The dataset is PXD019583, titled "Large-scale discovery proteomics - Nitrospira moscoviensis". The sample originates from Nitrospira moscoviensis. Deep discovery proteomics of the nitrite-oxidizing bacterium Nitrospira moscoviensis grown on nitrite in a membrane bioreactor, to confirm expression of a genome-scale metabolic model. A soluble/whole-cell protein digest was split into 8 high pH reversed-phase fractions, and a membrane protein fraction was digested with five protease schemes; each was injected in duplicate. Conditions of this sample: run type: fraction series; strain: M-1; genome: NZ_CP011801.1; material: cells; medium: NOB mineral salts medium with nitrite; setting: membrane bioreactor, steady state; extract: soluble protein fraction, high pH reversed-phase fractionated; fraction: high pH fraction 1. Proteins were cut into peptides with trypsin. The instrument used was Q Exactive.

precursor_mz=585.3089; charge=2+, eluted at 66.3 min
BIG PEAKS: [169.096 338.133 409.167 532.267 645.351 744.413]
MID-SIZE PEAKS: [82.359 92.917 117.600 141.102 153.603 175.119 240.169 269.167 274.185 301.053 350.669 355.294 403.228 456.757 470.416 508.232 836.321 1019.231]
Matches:
  QEPAVLEEVR [0.99]
Elemental formula: C50H84N14O18 | Precursor mass error: -4.7 ppm | Explained intensity: 71% | Backbone bonds with an ion: 7 of 9 | Protein match: Serine hydroxymethyltransferase (glyA, A0A0K2G6K8) | Taxon: Nitrospira moscoviensis | Measured neutral mass: 1168.603 Da | Order not fixed by the main ion series: Q1-E2, P3-A4
Matched peaks: 141.102: int(PA-CO), 169.096: int(PA), 175.119: y1, 274.185: y2, 338.133: b3-NH3, 403.228: y3, 409.167: b4-NH3, 456.757: y8++, 508.232: b5-NH3, 532.267: y4, 645.351: y5, 744.413: y6